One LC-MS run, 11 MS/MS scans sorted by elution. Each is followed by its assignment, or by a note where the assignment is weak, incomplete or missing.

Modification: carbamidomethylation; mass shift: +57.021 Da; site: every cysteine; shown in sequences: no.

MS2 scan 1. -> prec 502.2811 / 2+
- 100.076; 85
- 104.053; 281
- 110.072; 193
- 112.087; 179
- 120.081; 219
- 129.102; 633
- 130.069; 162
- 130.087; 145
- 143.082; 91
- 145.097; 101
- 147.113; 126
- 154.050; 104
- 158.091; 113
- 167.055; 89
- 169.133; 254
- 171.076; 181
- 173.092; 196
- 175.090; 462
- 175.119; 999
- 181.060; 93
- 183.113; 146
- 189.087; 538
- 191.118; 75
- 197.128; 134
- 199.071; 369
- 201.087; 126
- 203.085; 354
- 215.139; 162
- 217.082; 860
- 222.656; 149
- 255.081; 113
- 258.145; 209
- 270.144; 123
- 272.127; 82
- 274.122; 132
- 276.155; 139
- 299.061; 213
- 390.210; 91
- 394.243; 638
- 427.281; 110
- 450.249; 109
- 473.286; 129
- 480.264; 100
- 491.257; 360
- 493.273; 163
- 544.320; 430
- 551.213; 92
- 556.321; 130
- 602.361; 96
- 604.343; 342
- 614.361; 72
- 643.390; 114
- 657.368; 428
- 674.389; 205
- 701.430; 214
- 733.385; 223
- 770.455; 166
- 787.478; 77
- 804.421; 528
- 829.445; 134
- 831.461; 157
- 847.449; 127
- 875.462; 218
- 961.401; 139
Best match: ATSTVAAINR (0.75); another sequence or form (0.25)
Ion assignments: 175.119 y1+, 544.320 y5+, 173.092 b2+, 112.087 imm(R-NH3), 493.273 prec-H2O++, 831.461 y8+, 829.445 b9+, 473.286 y4+, 643.390 y6+, 158.091 y1-NH3+, 145.097 a2+

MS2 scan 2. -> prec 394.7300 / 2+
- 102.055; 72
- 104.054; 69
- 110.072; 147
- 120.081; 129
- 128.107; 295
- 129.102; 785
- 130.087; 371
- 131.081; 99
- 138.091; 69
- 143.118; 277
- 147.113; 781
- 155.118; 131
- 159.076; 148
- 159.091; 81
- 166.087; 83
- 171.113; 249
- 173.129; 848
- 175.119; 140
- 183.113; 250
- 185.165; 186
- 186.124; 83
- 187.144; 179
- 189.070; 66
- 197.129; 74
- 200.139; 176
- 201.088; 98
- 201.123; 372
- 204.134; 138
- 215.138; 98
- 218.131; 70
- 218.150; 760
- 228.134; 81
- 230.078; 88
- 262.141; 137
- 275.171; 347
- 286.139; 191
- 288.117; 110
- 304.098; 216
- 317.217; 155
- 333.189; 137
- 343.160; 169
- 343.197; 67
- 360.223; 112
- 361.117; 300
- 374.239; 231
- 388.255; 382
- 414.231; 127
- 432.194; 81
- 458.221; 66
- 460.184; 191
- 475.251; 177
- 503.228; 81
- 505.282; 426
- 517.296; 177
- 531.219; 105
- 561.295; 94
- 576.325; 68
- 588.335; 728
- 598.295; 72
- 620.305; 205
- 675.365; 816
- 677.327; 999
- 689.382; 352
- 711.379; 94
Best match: LSAELGAK (0.99)
Modifications: none
Matched intensity: 47%
Protein: Calponin-homology (CH) domain-containing protein (CHLRE_17g704300v5, A0A2K3CP55)
Taxon: Chlamydomonas reinhardtii
Ion assignments: 173.129 a2+, 675.365 y7+, 129.102 y1-H2O+, 147.113 y1+, 218.150 y2+, 588.335 y6+, 388.255 y4+, 201.123 b2+, 130.087 y1-NH3+, 275.171 y3+, 183.113 b2-H2O+, 517.296 y5+, 200.139 y2-H2O+, 288.117 int(SAE), 102.055 imm(E)
Looks chimeric with: LGDMGVAK/2 at m/z 395.71, with 171.113 b2+, 286.139 b3+, 317.217 y3+, 374.239 y4+, 505.282 y5+, 620.305 y6+, 677.327 y7+

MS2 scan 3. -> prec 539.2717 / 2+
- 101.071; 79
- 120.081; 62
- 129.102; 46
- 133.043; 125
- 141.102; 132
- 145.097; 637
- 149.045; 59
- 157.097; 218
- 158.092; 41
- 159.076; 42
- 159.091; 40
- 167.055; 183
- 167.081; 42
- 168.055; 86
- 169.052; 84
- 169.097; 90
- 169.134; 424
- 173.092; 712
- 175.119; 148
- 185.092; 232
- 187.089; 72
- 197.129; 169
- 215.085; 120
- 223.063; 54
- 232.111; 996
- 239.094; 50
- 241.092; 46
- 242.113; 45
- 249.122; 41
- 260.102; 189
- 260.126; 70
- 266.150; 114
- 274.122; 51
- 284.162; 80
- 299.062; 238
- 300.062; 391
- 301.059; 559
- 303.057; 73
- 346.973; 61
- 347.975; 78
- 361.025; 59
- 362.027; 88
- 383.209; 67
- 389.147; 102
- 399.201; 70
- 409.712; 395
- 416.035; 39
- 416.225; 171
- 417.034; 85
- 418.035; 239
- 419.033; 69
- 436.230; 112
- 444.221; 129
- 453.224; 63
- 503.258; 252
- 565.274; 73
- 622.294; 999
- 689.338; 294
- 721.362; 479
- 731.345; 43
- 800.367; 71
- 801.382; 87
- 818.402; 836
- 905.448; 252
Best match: unknown

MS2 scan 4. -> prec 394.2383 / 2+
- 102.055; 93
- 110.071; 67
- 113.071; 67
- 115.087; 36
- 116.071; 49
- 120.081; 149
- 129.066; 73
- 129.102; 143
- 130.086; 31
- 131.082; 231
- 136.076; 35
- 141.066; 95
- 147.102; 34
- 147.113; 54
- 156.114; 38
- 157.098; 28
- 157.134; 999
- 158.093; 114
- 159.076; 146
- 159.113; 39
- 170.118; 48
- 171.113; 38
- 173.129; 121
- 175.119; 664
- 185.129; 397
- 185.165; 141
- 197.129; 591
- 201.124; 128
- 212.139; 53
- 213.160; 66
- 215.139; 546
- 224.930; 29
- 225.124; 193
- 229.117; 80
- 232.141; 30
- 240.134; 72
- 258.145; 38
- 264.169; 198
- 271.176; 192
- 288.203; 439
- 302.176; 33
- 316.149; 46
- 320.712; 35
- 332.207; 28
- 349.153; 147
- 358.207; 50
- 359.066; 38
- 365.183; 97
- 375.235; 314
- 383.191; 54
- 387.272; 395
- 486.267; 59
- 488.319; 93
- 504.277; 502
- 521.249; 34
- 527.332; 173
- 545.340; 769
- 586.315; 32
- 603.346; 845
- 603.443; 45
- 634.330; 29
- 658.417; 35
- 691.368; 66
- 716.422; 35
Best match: ALVESLR (0.95)
Modifications: none
Matched intensity: 50%
Ion assignments: 157.134 a2+, 603.346 y5+, 175.119 y1+, 504.277 y4+, 288.203 y2+, 185.129 b2+, 375.235 y3+, 271.176 y2-NH3+, 185.165 int(LV-CO), 201.124 int(SL), 173.129 int(SL-CO), 158.093 y1-NH3+, 102.055 imm(E), 229.117 int(VE), 213.160 int(LV), 486.267 y4-H2O+, 358.207 y3-NH3+, 316.149 int(VES), 302.176 y5++, 586.315 y5-NH3+

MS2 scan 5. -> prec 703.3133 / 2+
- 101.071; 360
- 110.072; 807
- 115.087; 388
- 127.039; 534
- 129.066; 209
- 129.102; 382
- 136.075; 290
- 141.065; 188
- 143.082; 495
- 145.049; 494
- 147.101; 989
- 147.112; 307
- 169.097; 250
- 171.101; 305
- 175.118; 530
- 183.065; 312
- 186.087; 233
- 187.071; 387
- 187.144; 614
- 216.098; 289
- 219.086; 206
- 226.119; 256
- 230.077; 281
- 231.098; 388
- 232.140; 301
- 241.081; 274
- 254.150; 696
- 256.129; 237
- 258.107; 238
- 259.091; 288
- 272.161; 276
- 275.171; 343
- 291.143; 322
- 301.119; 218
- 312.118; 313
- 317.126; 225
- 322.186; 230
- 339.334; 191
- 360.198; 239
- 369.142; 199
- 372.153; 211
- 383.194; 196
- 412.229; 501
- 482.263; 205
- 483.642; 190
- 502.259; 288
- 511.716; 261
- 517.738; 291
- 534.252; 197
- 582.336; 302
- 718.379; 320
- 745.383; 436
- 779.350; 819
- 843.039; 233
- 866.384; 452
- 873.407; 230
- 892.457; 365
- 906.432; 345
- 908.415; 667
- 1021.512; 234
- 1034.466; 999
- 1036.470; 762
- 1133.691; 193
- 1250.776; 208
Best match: AAGGDPASPACEFR (0.90)
Modifications: only the fixed ones
Matched intensity: 19%
Protein: Uncharacterized protein (CHLRE_08g366101v5, A0A2K3DGV6)
Taxon: Chlamydomonas reinhardtii
Ion assignments: 1034.466 y9+, 779.350 y6+, 175.118 y1+, 143.082 b2+, 866.384 y7+, 115.087 a2+, 517.738 y9++, 322.186 y2+, 372.153 b5+

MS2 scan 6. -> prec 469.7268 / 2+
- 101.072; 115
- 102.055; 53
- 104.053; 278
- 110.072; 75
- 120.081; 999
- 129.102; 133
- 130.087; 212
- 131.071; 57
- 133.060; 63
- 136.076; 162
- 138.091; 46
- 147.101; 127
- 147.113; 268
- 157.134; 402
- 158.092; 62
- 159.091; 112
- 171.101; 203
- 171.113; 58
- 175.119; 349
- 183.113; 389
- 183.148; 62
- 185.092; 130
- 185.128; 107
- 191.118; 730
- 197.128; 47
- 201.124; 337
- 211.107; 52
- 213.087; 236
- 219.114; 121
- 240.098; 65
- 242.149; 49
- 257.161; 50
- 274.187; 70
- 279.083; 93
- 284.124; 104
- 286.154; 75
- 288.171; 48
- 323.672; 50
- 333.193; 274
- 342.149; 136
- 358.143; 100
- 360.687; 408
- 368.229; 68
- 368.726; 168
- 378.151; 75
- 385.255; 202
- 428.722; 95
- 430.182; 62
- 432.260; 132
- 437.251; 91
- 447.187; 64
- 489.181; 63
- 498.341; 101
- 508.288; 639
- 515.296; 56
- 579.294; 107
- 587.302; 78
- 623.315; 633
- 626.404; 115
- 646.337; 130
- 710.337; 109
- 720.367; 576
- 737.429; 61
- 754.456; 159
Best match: EVMM[+15.9949]VWK (0.90)
Modifications: oxidation on M4
Matched intensity: 22%
Ion assignments: 201.124 a2+, 104.053 imm(M), 333.193 y2+, 147.113 y1+, 130.087 y1-NH3+, 342.149 b3-H2O+, 129.102 y1-H2O+, 432.260 y3+, 646.337 y5-CH4SO+, 159.091 imm(W), 710.337 y5+, 579.294 y4+, 489.181 b4-H2O+, 515.296 y4-CH4SO+, 102.055 a1+, 211.107 b2-H2O+
Looks chimeric with: AFPDAYVR/2 at m/z 469.74, with 175.119 y1+, 219.114 b2+, 274.187 y2+, 437.251 y3+, 508.288 y4+, 623.315 y5+, 720.367 y6+

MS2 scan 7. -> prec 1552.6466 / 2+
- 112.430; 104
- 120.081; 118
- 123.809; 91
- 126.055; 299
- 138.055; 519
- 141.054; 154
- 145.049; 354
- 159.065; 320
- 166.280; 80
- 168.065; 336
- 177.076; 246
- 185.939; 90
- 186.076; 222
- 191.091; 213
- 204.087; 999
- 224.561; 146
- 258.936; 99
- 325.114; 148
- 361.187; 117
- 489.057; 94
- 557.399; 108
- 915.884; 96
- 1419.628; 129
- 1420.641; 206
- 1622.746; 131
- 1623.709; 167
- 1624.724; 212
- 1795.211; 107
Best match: no peptide assigned

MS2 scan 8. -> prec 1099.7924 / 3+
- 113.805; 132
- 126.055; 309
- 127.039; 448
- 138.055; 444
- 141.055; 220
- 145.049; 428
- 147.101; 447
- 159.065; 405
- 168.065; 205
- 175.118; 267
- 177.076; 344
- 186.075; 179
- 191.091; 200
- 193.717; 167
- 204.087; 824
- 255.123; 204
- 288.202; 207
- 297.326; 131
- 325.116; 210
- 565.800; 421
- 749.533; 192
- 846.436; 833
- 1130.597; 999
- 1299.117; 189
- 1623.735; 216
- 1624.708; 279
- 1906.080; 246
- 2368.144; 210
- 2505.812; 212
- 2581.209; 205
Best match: not identified

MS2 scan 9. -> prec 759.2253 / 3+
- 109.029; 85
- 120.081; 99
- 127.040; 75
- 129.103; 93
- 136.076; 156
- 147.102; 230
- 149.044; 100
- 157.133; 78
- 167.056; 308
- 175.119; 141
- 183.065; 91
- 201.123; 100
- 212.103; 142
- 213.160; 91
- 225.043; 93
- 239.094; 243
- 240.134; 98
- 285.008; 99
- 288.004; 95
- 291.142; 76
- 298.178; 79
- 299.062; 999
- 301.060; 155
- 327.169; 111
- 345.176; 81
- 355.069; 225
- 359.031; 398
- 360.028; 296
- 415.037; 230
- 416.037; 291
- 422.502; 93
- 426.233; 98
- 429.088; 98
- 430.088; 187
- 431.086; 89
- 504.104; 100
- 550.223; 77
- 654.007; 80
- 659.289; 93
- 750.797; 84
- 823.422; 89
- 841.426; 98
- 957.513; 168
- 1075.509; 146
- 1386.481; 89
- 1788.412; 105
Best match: unidentified

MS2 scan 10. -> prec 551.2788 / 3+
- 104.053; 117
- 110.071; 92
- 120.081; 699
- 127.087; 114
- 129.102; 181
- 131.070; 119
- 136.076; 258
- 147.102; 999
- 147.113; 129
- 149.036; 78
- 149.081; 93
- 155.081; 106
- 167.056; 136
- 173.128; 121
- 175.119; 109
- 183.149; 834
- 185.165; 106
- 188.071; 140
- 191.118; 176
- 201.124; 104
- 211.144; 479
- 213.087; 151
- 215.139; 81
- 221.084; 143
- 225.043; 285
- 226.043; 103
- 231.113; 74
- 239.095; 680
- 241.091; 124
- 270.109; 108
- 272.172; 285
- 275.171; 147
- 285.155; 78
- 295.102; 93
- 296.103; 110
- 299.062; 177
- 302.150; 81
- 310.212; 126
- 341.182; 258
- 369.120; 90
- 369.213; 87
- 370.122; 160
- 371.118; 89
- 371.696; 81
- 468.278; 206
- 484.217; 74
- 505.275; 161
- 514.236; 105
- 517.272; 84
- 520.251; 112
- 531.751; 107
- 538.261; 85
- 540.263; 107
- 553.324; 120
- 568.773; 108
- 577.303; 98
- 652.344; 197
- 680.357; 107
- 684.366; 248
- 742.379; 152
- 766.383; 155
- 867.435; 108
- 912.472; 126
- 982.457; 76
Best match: none found

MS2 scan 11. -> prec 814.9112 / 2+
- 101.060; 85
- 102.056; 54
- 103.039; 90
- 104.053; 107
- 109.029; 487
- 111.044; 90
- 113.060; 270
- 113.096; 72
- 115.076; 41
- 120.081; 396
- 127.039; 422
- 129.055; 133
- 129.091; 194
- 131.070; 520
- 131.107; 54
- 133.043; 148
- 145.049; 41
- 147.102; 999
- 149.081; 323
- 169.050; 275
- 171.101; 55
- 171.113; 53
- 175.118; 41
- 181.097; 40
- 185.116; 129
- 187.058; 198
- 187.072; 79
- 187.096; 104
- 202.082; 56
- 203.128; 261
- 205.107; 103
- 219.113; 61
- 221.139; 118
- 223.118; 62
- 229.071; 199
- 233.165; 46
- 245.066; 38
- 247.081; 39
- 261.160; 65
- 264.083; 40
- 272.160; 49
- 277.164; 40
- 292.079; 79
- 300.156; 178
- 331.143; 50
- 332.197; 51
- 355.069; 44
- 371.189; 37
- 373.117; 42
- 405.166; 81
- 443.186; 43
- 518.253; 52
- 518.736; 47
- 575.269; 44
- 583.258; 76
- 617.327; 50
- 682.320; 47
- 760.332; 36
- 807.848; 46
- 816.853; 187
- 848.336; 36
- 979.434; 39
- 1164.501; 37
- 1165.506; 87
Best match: unassigned

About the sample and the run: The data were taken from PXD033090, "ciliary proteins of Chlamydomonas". Organism of origin: Chlamydomonas reinhardtii. Cilia isolated by pH shock deciliation and sucrose gradient; RIPA lysis, acetone precipitation, reduction/alkylation, trypsin digestion in SDC; nano-LC C18 (EASY-nLC1200) on Q Exactive HF-X, DDA top 20 HCD; label-free quantification. The digestion used trypsin. How were the ions fragmented? By HCD.